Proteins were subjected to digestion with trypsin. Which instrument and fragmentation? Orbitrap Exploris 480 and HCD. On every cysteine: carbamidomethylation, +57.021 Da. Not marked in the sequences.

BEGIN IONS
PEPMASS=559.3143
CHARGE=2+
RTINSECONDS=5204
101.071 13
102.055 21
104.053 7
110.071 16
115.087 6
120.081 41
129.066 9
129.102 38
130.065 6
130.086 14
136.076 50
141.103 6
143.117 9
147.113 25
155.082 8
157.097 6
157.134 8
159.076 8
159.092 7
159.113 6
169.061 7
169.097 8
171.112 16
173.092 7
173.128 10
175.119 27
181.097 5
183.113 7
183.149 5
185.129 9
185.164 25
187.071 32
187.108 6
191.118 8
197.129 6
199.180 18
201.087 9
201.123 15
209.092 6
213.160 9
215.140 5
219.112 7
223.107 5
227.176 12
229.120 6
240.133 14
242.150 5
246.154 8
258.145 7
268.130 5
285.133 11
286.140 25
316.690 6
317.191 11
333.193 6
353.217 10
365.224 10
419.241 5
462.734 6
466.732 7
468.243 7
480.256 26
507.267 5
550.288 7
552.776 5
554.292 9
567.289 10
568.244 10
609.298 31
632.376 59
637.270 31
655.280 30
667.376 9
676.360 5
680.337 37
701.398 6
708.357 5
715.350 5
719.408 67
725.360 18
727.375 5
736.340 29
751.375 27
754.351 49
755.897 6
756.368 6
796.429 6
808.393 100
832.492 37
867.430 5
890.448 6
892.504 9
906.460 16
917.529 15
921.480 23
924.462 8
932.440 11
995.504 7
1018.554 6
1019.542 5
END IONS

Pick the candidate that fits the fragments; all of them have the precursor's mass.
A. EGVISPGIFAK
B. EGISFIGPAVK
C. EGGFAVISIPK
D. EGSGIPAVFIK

Answer: A
Number of matched b and y ions: 7 for A, 2 for B, 2 for C and 2 for D.

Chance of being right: 99%
Explained peaks: a_1 102.055, imm F 120.081, y_1-H2O 129.102, y_1-NH3 130.086, y_1 147.113, a_2 159.076, b_2-H2O 169.061, b_2 187.071, y_2-NH3 201.123, a_3 258.145, b_3-H2O 268.130, b_3 286.140, y_6++ 316.690, b_5-H2O 468.243, y_6 632.376, y_7-H2O 701.398, y_7 719.408, y_8 832.492
Looks chimeric with: HFGPESVIGAAEYAAR (3+, m/z 558.95): y_1 175.119, y_2 246.154, b_2 285.133, y_3 317.191, y_4 480.256, y_5 609.298, b_6 655.280, y_6 680.337, y_7 751.375, b_7 754.351, y_8 808.393, b_8 867.430, y_9 921.480, b_9 924.462